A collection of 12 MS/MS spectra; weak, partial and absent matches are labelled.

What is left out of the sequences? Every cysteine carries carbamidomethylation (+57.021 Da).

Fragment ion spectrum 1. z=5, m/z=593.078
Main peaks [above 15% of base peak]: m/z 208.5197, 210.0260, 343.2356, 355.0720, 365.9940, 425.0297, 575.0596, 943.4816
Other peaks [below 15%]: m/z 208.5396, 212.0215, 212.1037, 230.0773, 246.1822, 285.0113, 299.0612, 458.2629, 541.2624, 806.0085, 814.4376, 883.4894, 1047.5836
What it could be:
  VDNDSPKDAEQHYNAHAGEPNTLDPVK (60%)
  something else (40%)
Annotation: 343.2356 y3, 883.4894 y8, 458.2629 y4, 246.1822 y2

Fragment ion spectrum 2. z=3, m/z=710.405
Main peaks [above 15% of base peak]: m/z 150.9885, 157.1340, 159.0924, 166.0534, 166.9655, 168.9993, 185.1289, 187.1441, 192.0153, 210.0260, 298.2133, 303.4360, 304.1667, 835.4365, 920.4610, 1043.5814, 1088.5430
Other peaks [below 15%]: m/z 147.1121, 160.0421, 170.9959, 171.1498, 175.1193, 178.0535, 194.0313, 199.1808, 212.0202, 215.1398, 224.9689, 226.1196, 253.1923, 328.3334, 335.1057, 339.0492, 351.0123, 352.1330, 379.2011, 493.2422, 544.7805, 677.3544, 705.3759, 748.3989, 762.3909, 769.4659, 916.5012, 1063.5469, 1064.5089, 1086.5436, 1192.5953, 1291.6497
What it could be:
  ALILGKNKVEDISALANMTK (99%)
Annotation: 157.1340 a2, 185.1289 b2, 298.2133 b3, 835.4365 y8, 677.3544 y6, 1063.5469 y10, 748.3989 y7, 916.5012 y17++, 379.2011 y3, 1291.6497 y12, 1192.5953 y11, 147.1121 y1, 493.2422 y4

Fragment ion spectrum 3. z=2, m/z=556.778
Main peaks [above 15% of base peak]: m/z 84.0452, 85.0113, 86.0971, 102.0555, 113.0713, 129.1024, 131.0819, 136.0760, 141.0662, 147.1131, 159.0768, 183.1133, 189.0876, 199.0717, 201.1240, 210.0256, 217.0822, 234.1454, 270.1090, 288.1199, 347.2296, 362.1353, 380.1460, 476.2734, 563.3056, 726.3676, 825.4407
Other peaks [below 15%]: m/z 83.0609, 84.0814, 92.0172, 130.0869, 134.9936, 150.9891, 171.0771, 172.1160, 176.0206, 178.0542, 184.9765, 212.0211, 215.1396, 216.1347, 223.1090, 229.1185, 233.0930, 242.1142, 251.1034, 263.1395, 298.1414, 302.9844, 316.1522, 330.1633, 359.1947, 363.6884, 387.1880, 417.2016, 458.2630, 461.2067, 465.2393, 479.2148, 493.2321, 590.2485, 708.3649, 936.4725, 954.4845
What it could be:
  ASEVYSEISK (99%)
Annotation: 270.1090 b3-H2O, 726.3676 y6, 102.0555 imm(E), 234.1454 y2, 563.3056 y5, 217.0822 int(SE), 131.0819 a2, 136.0760 imm(Y), 141.0662 b2-H2O, 159.0768 b2, 825.4407 y7, 288.1199 b3, 347.2296 y3, 380.1460 int(YSE), 201.1240 int(IS), 199.0717 int(SE-H2O), 362.1353 int(YSE-H2O), 183.1133 int(IS-H2O), 189.0876 int(SE-CO), 129.1024 y1-H2O, 476.2734 y4, 147.1131 y1, 86.0971 imm(L/I), 84.0452 imm(E-H2O), 954.4845 y8, 479.2148 int(SEVY), 229.1185 int(EV), 84.0814 imm(K-NH3), 233.0930 int(YS-H2O), 216.1347 y2-H2O, 251.1034 int(YS), 263.1395 int(VY), 316.1522 int(SEV), 130.0869 y1-NH3, 363.6884 y6++, 493.2321 int(YSEI), 458.2630 y4-H2O, 298.1414 int(SEV-H2O), 936.4725 y8-H2O, 223.1090 int(YS-CO), 359.1947 a4, 387.1880 b4, 708.3649 y6-H2O, 417.2016 int(SEIS)

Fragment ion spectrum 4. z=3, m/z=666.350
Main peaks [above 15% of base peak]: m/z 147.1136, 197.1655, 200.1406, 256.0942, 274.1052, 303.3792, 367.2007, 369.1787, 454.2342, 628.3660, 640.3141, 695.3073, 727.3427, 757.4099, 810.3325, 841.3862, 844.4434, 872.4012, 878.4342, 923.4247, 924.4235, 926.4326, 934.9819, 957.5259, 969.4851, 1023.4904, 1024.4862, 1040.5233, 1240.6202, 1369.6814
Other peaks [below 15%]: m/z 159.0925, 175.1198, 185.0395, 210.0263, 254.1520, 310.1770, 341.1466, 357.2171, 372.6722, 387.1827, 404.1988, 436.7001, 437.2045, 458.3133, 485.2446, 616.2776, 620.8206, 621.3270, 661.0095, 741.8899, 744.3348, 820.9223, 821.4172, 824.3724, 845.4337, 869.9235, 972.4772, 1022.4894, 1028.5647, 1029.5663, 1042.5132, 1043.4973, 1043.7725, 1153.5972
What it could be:
  KLDGTLESLAKNSWSGYK (99%)
Annotation: 841.3862 y7, 1040.5233 y9, 969.4851 y8, 844.4434 b8, 727.3427 y6, 1240.6202 y11, 878.4342 y16++, 454.2342 y4, 367.2007 y3, 147.1136 y1, 1024.4862 y9-NH3 13C, 1023.4904 y9-NH3, 274.1052 int(DGT), 957.5259 b9, 640.3141 y5, 1369.6814 y12, 200.1406 int(AK), 256.0942 int(DGT-H2O), 757.4099 b7, 934.9819 y17++, 628.3660 b6, 159.0925 imm(W), 310.1770 y2, 1153.5972 y10, 821.4172 y15++ 13C, 1029.5663 b10 13C, 820.9223 y15++, 1028.5647 b10, 437.2045 y4-NH3, 357.2171 b3, 621.3270 y11++ 13C, 485.2446 y8++, 869.9235 y16-NH3++, 824.3724 y7-NH3, 620.8206 y11++, 741.8899 y13++

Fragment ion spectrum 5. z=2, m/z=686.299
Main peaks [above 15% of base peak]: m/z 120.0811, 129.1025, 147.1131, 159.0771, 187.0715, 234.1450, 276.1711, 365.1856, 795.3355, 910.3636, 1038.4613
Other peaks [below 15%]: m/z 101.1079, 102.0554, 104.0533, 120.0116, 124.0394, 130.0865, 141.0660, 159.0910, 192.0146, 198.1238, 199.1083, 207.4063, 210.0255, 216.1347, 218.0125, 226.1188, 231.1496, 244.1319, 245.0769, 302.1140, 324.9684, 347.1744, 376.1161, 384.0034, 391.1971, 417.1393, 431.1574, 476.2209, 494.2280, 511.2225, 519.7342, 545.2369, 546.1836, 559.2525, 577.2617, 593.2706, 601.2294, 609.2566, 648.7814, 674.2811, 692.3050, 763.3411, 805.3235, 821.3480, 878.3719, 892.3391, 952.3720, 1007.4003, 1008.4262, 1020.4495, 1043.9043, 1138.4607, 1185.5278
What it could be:
  GEFKDWDEMSK (99%)
Annotation: 129.1025 y1-H2O, 120.0811 imm(F), 910.3636 y7, 234.1450 y2, 147.1131 y1, 187.0715 b2, 276.1711 int(FK), 159.0771 a2, 365.1856 y3, 795.3355 y6, 1038.4613 y8, 130.0865 y1-NH3, 494.2280 y4, 609.2566 y5, 546.1836 int(DWDE), 104.0533 imm(M), 216.1347 y2-H2O, 593.2706 y9++, 577.2617 b5, 519.7342 y8++, 476.2209 y4-H2O, 302.1140 int(DW), 417.1393 int(DWD), 1185.5278 y9, 1007.4003 b8, 391.1971 int(FKD), 245.0769 int(DE), 545.2369 int(KDWD), 878.3719 b7, 431.1574 int(WDE), 559.2525 b5-H2O, 102.0554 imm(E), 376.1161 int(DEM), 511.2225 y8-NH3++, 763.3411 b6, 1020.4495 y8-H2O, 648.7814 y10-H2O++, 159.0910 imm(W), 101.1079 imm(K), 244.1319 int(KD), 1138.4607 b9, 347.1744 y3-H2O

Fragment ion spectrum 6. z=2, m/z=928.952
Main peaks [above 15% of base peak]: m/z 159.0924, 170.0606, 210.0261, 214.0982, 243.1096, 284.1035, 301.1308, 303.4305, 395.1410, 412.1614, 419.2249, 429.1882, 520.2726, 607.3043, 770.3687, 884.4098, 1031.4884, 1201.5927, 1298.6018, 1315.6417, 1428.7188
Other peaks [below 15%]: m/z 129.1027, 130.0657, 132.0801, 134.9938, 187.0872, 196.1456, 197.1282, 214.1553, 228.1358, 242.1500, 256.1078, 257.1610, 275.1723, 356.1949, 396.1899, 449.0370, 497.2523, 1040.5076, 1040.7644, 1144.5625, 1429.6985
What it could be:
  WNQINGLFNYSTGSQK (99%)
Annotation: 1031.4884 y9, 159.0924 imm(W), 1315.6417 y12, 301.1308 b2, 429.1882 b3, 607.3043 y6, 284.1035 b2-NH3, 1201.5927 y11, 884.4098 y8, 412.1614 b3-NH3, 1428.7188 y13, 419.2249 y4, 770.3687 y7, 520.2726 y5, 243.1096 int(NQ), 1298.6018 y12-NH3, 356.1949 int(NQI), 214.1553 int(QI-CO), 129.1027 y1-H2O, 1144.5625 y10, 257.1610 y2-H2O, 228.1358 int(IN), 242.1500 int(QI), 275.1723 y2

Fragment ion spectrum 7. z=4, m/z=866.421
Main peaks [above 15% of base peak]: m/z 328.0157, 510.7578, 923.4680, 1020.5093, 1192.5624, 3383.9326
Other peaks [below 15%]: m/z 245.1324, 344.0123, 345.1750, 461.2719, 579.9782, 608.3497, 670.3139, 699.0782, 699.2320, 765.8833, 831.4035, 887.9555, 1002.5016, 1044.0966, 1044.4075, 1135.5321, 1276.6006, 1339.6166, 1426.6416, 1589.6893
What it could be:
  TKDLASNAMNKLNEMIVYSFGDPSNNFKEGK (90%)
Annotation: 1020.5093 y9, 510.7578 y9++, 1192.5624 y11, 923.4680 y8, 1426.6416 y13, 831.4035 b15++, 1339.6166 y12, 765.8833 b14++, 345.1750 b3, 1002.5016 y9-H2O, 461.2719 y4, 887.9555 b16++, 1135.5321 y10, 670.3139 y12++, 608.3497 y5, 245.1324 int(MI)

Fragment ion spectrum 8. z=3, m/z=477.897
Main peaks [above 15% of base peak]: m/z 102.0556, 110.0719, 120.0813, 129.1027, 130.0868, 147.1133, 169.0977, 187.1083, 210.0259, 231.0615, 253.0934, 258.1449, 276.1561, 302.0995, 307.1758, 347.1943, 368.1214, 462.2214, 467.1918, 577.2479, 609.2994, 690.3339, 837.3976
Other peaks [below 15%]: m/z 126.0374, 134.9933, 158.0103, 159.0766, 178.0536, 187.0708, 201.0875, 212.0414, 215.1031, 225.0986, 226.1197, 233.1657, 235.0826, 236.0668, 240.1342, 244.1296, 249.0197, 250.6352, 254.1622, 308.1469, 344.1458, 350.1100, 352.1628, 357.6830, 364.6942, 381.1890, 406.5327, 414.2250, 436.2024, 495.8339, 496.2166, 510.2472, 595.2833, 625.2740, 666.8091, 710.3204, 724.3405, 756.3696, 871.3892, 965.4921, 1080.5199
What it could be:
  VDHDKFLDDAEK (99%)
Annotation: 129.1027 y1-H2O, 253.0934 int(DH), 120.0813 imm(F), 110.0719 imm(H), 130.0868 y1-NH3, 577.2479 y5, 147.1133 y1, 347.1943 y3, 258.1449 y2-H2O, 690.3339 y6, 462.2214 y4, 837.3976 y7, 368.1214 int(DHD), 102.0556 imm(E), 187.1083 a2, 609.2994 y10++, 302.0995 int(DDA), 467.1918 b4, 276.1561 y2, 231.0615 int(DD), 352.1628 b3, 225.0986 int(DH-CO), 215.1031 b2, 496.2166 int(DHDK), 406.5327 y10+++, 666.8091 y11++, 1080.5199 y9, 201.0875 int(AE), 595.2833 b5, 381.1890 int(HDK), 965.4921 y8, 724.3405 b6-H2O, 159.0766 int(DA-CO), 344.1458 int(LDD), 244.1296 int(DK), 187.0708 int(DA)

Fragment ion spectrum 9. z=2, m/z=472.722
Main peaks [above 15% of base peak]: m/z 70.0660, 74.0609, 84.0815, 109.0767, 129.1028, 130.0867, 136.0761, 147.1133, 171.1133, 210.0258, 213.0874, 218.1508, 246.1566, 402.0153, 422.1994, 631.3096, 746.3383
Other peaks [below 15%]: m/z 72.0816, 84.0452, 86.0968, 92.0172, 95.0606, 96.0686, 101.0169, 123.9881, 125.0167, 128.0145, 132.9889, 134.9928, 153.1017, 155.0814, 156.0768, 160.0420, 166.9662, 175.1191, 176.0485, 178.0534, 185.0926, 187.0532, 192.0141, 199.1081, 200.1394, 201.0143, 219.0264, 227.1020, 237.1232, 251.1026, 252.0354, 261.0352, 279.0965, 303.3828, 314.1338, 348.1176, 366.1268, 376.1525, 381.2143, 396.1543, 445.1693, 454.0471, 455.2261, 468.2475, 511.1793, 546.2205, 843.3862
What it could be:
  TPDYSYAK (99%)
Annotation: 70.0660 imm(P), 422.1994 y7++, 74.0609 a1, 129.1028 y1-H2O, 746.3383 y6, 136.0761 imm(Y), 147.1133 y1, 84.0815 imm(K-NH3), 213.0874 int(PD), 218.1508 y2, 171.1133 a2, 130.0867 y1-NH3, 631.3096 y5, 251.1026 int(YS), 468.2475 y4, 185.0926 int(PD-CO), 381.2143 y3, 199.1081 b2, 376.1525 int(PDY), 843.3862 y7, 279.0965 int(DY), 314.1338 b3, 546.2205 b5-H2O, 200.1394 y2-H2O

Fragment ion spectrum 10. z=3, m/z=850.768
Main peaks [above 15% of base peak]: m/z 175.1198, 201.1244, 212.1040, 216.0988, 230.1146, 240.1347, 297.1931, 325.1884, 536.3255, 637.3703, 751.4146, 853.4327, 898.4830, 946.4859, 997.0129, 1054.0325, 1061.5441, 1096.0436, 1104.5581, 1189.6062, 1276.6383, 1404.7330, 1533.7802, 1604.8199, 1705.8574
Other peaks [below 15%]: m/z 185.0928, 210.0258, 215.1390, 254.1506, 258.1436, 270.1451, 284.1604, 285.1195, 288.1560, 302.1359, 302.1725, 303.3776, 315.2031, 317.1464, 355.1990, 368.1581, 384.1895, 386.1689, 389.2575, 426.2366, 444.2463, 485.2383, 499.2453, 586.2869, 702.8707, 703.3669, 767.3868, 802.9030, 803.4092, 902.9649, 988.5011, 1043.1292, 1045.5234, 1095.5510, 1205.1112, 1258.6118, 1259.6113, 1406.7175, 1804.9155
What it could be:
  AASLTNTSVTAEKSQYFNTFTLR (99%)
Annotation: 1276.6383 y10, 230.1146 b3, 1061.5441 y8, 898.4830 y7, 212.1040 b3-H2O, 751.4146 y6, 1189.6062 y9, 1404.7330 y11, 1705.8574 y14, 216.0988 int(TN), 1104.5581 y19++, 1604.8199 y13, 1533.7802 y12, 853.4327 y14++, 946.4859 b10, 1054.0325 y18++, 637.3703 y5, 325.1884 b4-H2O, 201.1244 int(SL), 1096.0436 y19-NH3++, 175.1198 y1, 240.1347 int(EK-H2O), 997.0129 y17++, 536.3255 y4, 389.2575 y3, 284.1604 int(SLT-H2O), 1045.5234 y18-NH3++, 302.1725 int(SLT), 902.9649 y15++, 703.3669 y11++ 13C, 702.8707 y11++, 317.1464 int(TNT), 270.1451 int(TSV-H2O), 803.4092 y21+++, 444.2463 b5, 1259.6113 y10-NH3, 802.9030 y13++, 302.1359 int(TAE), 215.1390 int(LT), 288.1560 int(TSV), 426.2366 b5-H2O, 1804.9155 y15, 1095.5510 y19-H2O++, 258.1436 int(EK), 767.3868 y12++, 1258.6118 y10-H2O, 988.5011 y17-NH3++

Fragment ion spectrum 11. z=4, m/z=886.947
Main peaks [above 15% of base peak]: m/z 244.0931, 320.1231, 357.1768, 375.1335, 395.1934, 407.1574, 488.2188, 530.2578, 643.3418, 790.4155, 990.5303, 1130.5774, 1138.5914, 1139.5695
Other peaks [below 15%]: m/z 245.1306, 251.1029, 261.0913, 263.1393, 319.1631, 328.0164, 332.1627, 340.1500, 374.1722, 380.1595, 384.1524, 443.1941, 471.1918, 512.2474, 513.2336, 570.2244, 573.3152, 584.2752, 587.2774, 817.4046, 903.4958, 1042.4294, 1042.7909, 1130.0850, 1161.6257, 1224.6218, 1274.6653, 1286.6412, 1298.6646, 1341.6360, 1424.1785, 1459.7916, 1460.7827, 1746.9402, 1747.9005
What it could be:
  LNEMIVYSFGDPSNNFKEGKNGLSIFLPNGDK (90%)
Annotation: 530.2578 y5, 357.1768 b3, 488.2188 b4, 1138.5914 y21++, 990.5303 y9, 375.1335 int(NEM), 790.4155 y7, 643.3418 y6, 244.0931 int(NE), 320.1231 int(FGD), 407.1574 int(SFGD), 513.2336 y5-NH3, 263.1393 int(VY), 1224.6218 y23++, 374.1722 int(EMI), 471.1918 b4-NH3, 261.0913 int(EM), 245.1306 int(MI), 1130.0850 y21-NH3++, 903.4958 y8, 384.1524 int(PNGD), 340.1500 b3-NH3, 1274.6653 y12, 1460.7827 y14 13C, 1459.7916 y14, 584.2752 b5-NH3, 512.2474 y5-H2O, 319.1631 y3, 251.1029 int(YS)

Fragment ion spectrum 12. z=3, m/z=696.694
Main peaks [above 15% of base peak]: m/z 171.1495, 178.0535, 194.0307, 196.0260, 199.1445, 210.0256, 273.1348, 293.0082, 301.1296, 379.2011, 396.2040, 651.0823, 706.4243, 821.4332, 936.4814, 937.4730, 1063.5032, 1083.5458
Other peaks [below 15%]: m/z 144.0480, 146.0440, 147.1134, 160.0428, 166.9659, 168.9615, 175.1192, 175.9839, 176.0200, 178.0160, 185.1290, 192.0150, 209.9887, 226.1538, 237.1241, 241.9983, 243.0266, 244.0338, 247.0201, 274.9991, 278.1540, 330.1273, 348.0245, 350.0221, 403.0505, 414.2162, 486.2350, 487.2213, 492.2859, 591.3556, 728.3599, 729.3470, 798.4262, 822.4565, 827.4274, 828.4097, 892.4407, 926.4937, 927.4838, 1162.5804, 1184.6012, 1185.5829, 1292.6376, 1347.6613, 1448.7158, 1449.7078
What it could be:
  VVGNDKALEVGNADDVLTMK (90%)
Annotation: 171.1495 a2, 379.2011 y3, 199.1445 b2, 1063.5032 y10, 492.2859 y4, 892.4407 y8, 278.1540 y2, 147.1134 y1, 591.3556 y5, 1162.5804 y11, 926.4937 b9

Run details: The peptides result from digestion with trypsin. The instrument was Q Exactive HF, and the fragmentation method was HCD.